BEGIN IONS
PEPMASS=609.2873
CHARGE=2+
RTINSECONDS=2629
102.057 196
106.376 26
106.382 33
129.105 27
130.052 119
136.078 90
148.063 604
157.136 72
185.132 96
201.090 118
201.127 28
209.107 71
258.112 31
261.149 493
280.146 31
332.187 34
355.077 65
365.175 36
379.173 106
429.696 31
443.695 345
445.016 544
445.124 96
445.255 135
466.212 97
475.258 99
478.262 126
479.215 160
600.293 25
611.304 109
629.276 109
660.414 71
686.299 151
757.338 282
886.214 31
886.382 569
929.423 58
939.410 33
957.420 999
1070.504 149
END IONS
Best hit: VQSEGQQEALE, favoured
Neutral mass: 1216.560 Da
Matched peaks:
m/z 957.420: b9
m/z 148.063: y1
m/z 886.382: b8
m/z 261.149: y2
m/z 757.338: b7
m/z 1070.504: b10
m/z 130.052: y1-H2O
m/z 629.276: b6
m/z 929.423: a9
m/z 332.187: y3
m/z 939.410: b9-H2O

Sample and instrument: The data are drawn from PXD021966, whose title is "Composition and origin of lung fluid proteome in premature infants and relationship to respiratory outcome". Material from Homo sapiens was analysed. Protease for the digest: trypsin. The fragmentation method was HCD, and the measurements were made on Q Exactive.